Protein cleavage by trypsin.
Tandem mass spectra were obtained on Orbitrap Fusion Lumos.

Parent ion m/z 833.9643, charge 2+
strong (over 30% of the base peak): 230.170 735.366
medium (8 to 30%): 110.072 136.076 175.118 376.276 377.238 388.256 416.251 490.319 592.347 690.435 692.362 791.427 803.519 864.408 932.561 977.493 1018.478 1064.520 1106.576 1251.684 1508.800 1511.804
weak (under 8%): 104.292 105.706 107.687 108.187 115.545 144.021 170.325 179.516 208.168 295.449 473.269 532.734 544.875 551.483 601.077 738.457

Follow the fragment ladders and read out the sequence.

Charge 2+ and m/z 833.9643 put the neutral mass of the precursor at 1665.914 Da.

y ions: C-terminus first, starting mass water plus a proton (19.018):
y1 376.276: +357.258 = K(+229.16)
y2 490.319: +114.043 = N
y4 690.435: +200.116 = a gap that could be L/I + S, or T + V
y5 803.519: +113.084 = L/I
y6 932.561: +129.042 = E
y 1251.684: +319.123 = an unread stretch
Step from the last y ion to MH+: 415.24 = W with the terminal +229.16

The b ladder begins at 1.007 (a proton) and is read from the N-terminus:
b1 416.251: +415.244 = W with the terminal +229.16
b2 473.269: +57.018 = G
b4 735.366: +262.097 = a gap that could be D + F, or M + M
b5 864.408: +129.042 = E
b6 977.493: +113.085 = L/I
b7 1064.520: +87.027 = S
Subtract the last b ion from the whole peptide (MH+, less water): 584.39 = an unread stretch

From b 1064.520, y 490.319 and the neutral mass: 113.09 = L/I

Together the steps give [+229.1629]-WG[gap 262.097]ELSLNK[+229.1629], with each open stretch written as its mass. L stands for leucine or isoleucine, which have the same mass.

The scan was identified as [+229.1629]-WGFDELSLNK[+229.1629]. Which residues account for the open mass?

262.097 Da is FD, whose residues add up to 262.095.
Peptide mass: 1665.913 Da (calculated).

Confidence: 0.99
Assignments:
230.170,cleaved tag
735.366,b4
864.408,b5
1251.684,y9
932.561,y6
490.319,y2
690.435,y4
376.276,y1
977.493,b6
388.256,a1
416.251,b1
592.347,a3
803.519,y5
1064.520,b7
473.269,b2